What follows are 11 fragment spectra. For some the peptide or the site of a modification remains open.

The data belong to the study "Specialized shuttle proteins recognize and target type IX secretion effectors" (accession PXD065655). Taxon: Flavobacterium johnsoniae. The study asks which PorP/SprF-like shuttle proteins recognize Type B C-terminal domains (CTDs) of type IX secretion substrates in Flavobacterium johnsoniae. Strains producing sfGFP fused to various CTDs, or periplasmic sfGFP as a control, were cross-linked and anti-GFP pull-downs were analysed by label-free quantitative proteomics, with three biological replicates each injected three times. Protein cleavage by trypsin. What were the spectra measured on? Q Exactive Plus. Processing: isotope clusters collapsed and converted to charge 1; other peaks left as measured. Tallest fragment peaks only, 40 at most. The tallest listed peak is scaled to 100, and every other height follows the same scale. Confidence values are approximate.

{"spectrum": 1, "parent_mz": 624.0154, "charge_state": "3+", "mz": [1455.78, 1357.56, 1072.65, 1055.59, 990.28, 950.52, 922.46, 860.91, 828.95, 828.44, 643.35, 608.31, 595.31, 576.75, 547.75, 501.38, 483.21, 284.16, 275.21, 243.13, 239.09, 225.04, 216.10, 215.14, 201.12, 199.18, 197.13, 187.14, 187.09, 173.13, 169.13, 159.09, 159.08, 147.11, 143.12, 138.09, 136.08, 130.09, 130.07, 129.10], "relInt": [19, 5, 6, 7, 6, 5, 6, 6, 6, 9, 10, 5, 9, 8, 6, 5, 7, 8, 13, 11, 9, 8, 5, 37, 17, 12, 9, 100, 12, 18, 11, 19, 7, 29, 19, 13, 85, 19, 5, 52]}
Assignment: TISLYGYQNSEIIIKK (prob. 0.90)
Modified residues: none; Bond coverage: 6 of 15; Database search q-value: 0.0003; Protein: Uncharacterized protein (SAMN05444388_109109, A0A1M5S3I2); Organism: Flavobacterium johnsoniae
Assignments:
147.11: y1 +K
275.21: y2 +K
501.38: y4 +II
1072.65: y9
1455.78: y12 +YGY
828.44: y14²⁺ +SL
215.14: b2 +TI
129.10: y1-H2O
130.09: y1-NH3
1055.59: y9-NH3
197.13: b2-H2O
284.16: b3-H2O
187.14: a2
173.13: int. IS-CO
201.12: int. IS
243.13: int. EI
136.08: Y immonium

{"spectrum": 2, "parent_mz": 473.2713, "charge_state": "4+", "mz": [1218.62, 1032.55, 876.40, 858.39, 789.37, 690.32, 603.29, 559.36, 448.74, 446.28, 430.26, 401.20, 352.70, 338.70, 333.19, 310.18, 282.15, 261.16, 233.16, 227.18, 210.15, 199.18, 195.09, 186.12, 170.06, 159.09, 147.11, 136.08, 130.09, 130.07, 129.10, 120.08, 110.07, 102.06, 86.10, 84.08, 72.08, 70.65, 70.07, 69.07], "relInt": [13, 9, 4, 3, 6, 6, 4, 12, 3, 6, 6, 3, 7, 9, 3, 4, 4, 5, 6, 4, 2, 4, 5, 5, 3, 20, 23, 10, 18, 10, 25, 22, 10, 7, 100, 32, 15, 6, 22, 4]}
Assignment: GKFLIIWSFRPDSPVK (prob. 0.99)
Modified residues: none; Bond coverage: 8 of 15; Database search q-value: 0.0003
Assignments:
147.11: y1 +K
430.26: y4 +SPV
1032.55: y9
1218.62: y10 +W
186.12: b2 +GK
333.19: b3 +F
446.28: b4 +L
559.36: b5 +I
129.10: y1-H2O
130.09: y1-NH3
199.18: int. LI-CO
227.18: int. LI
233.16: int. FL-CO
261.16: int. FL
70.07: P immonium
72.08: V immonium
84.08: K-NH3 immonium
86.10: L/I immonium
120.08: F immonium
159.09: W immonium

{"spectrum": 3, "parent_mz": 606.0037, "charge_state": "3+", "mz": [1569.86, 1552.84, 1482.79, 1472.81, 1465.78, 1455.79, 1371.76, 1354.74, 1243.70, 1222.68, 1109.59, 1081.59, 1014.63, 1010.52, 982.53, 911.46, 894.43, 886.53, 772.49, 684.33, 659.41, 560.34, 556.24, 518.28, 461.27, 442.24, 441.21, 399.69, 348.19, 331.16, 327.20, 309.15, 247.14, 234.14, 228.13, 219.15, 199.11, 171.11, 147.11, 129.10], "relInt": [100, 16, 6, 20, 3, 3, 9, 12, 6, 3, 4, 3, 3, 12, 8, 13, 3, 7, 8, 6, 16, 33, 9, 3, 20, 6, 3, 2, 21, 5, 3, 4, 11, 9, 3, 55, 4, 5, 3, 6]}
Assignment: VFPTQNDKNLVVINSK (prob. 0.99)
Modified residues: none; Bond coverage: 13 of 15; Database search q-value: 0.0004; Protein: Outer membrane protein assembly factor BamB, contains PQQ-like beta-propeller repeat (SAMN05444388_103221, A0A1M5KWL2); Organism: Flavobacterium johnsoniae
Assignments:
147.11: y1 +K
234.14: y2 +S
348.19: y3 +N
461.27: y4 +I
560.34: y5 +V
659.41: y6 +V
772.49: y7 +L
886.53: y8 +N
1014.63: y9 +K
1243.70: y11 +ND
1371.76: y12 +Q
1472.81: y13 +T
1569.86: y14 +P
247.14: b2 +VF
129.10: y1-H2O
331.16: y3-NH3
1354.74: y12-NH3
1455.79: y13-NH3
1552.84: y14-NH3
219.15: a2
171.11: int. PT-CO
199.11: int. PT
228.13: int. NL
327.20: int. NLV
441.21: int. PTQN
556.24: int. PTQND
684.33: int. PTQNDK

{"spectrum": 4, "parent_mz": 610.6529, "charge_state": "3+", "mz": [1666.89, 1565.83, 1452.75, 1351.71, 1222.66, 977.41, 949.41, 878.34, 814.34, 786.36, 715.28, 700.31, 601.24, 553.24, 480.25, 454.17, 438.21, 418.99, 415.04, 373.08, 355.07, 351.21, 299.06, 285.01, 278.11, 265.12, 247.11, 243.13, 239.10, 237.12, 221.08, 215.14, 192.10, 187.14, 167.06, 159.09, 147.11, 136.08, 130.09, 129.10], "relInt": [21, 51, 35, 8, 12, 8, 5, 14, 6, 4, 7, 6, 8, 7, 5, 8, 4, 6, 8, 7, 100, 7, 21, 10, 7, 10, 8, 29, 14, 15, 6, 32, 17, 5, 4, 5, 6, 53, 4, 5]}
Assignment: YTLTEGRPYGVIEGFK (prob. 0.99)
Modified residues: none; Bond coverage: 8 of 15; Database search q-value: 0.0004; Protein: TonB-linked outer membrane protein, SusC/RagA family (SAMN05444388_10228, A0A1M5IBV6); Organism: Flavobacterium johnsoniae
Assignments:
147.11: y1 +K
351.21: y3 +GF
480.25: y4 +E
1222.66: y11
1351.71: y12 +E
1452.75: y13 +T
1565.83: y14 +L
1666.89: y15 +T
265.12: b2 +YT
129.10: y1-H2O
130.09: y1-NH3
247.11: b2-H2O
237.12: a2
136.08: Y immonium

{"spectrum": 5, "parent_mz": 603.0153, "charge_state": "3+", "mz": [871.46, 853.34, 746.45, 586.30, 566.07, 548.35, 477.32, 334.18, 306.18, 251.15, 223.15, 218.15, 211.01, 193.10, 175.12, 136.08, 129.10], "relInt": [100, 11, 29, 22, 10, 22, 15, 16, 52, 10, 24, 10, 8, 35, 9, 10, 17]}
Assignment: HILIAPTVSESALKEAK (prob. 0.90)
Modified residues: none; Bond coverage: 5 of 16; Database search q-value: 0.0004
Assignments:
218.15: y2 +AK
251.15: b2 +HI
477.32: b4 +LI
548.35: b5 +A
746.45: b7 +PT
129.10: y1-H2O
223.15: a2

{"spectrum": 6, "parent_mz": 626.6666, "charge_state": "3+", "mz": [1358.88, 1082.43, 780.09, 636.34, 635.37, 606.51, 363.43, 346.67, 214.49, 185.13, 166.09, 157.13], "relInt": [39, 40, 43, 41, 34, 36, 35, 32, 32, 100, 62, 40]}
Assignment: LALSGEELNTTINKDLF (prob. 0.60)
Assignments:
166.09: y1 +F
636.34: y5
185.13: b2 +LA
157.13: a2

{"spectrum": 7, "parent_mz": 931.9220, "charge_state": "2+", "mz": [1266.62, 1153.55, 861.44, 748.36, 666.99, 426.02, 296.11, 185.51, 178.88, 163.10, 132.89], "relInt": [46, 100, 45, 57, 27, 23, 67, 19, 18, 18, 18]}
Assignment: C(+57.02)YSWLEYLSNDIGSR (prob. 0.90)
Modified residues: carbamidomethylation on C1; Bond coverage: 4 of 14; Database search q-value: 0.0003
Assignments:
748.36: y7
861.44: y8 +L
1153.55: y10 +EY
1266.62: y11 +L
296.11: a2

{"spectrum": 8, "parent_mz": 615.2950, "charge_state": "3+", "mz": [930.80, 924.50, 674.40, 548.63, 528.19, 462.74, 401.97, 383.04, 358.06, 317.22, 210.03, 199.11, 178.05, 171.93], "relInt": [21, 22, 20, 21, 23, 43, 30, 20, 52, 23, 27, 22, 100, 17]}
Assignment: TDETFPATGGLQTYTNK (prob. 0.60)
Assignments:
924.50: y8
462.74: y8²⁺

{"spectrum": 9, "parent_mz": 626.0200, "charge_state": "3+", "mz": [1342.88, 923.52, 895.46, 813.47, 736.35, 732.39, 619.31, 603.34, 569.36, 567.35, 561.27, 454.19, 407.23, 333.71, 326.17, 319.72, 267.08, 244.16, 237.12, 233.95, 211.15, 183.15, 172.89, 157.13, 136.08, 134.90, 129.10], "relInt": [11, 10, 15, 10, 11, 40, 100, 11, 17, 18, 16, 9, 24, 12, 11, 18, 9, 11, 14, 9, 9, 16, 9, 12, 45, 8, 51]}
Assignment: LKLDVPITTYLPDYPK (prob. 0.85)
Modified residues: none; Bond coverage: 7 of 15; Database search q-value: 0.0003
Assignments:
244.16: y2 +PK
407.23: y3 +Y
619.31: y5 +PD
732.39: y6 +L
895.46: y7 +Y
569.36: b5
333.71: b6²⁺ +P
129.10: y1-H2O
183.15: int. PI-CO
211.15: int. PI
326.17: int. LPD
136.08: Y immonium

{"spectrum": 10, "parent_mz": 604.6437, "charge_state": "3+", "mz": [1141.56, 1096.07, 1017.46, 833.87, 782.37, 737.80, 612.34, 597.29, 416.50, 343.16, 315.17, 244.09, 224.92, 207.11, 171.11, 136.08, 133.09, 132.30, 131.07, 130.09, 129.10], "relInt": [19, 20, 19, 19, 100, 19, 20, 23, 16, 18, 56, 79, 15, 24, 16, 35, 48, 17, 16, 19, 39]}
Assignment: AGDVIVGLASFGQASYEK (prob. 0.90)
Modified residues: none; Bond coverage: 5 of 17; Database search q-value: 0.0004
Assignments:
597.29: y5
782.37: y7 +GQ
244.09: b3 +AGD
343.16: b4 +V
612.34: b7 +IVG
129.10: y1-H2O
130.09: y1-NH3
315.17: a4
171.11: int. GL
136.08: Y immonium

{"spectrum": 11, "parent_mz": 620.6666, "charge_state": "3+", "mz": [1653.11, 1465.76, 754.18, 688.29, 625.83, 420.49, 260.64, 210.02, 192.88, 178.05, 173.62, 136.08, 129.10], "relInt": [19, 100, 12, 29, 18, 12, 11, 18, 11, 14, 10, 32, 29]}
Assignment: (-17.03)-QAVISQLQAEKYENKK (prob. 0.60)
Assignments:
625.83: y10²⁺
1465.76: y12 +SQ
129.10: y1-H2O
136.08: Y immonium